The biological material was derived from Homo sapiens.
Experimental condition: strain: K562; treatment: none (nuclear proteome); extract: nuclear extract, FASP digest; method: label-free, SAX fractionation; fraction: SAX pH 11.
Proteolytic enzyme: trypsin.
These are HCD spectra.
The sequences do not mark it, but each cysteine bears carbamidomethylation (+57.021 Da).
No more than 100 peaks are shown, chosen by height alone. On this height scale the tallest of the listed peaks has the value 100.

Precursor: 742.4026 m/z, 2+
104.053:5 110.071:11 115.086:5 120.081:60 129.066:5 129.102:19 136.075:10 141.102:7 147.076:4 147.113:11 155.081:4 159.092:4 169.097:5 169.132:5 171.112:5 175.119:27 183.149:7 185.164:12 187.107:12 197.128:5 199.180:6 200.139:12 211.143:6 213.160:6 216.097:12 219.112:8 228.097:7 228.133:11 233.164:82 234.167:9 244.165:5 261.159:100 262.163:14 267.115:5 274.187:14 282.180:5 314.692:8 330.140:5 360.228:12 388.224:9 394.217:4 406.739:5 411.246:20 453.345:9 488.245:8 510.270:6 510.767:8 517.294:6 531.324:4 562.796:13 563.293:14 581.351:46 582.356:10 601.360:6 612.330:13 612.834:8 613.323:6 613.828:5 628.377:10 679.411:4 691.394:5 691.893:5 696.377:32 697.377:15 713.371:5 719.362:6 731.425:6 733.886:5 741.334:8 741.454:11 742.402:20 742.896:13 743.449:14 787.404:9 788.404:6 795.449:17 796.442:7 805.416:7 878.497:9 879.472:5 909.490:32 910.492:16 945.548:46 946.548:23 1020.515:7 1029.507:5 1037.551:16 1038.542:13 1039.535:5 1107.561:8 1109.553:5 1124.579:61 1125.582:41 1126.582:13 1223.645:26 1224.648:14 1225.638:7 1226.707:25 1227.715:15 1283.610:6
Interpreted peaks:
175.12 y1
274.19 y2
411.25 y3
581.35 y5
696.38 y6
795.45 y7
909.49 y8
1037.55 y9
1124.58 y10
562.80 y10^2
1223.65 y11
612.33 y11^2
261.16 b2
360.23 b3
394.22 y3-NH3
1020.52 y9-NH3
510.27 y9-H2O^2
510.77 y9-NH3^2
1107.56 y10-NH3
233.16 a2
733.89 precursor-NH3^2
742.40 precursor^2
169.10 internal-VS-H2O
171.11 internal-GL
185.16 internal-LV-CO
187.11 internal-VS
213.16 internal-LV
216.10 internal-SQ
330.14 internal-SQN
110.07 Imm-H
120.08 Imm-F
234.17 a2+i
262.16 b2+i
563.29 y10^2+i
582.36 y5+i
612.83 y11^2+i
697.38 y6+i
910.49 y8+i
1125.58 y10+i
1126.58 y10+2i
1224.65 y11+i
Candidate sequences: {"FLVSQNVDGLHVR": "99%"}
Modifications: none | Share of listed intensity explained: 63% | Backbone bonds with an ion: 10 of 12 | Source protein: NAD-dependent protein deacylase sirtuin-6 (SIRT6, Q8N6T7) | Organism: Homo sapiens | Neutral mass: 1482.791 Da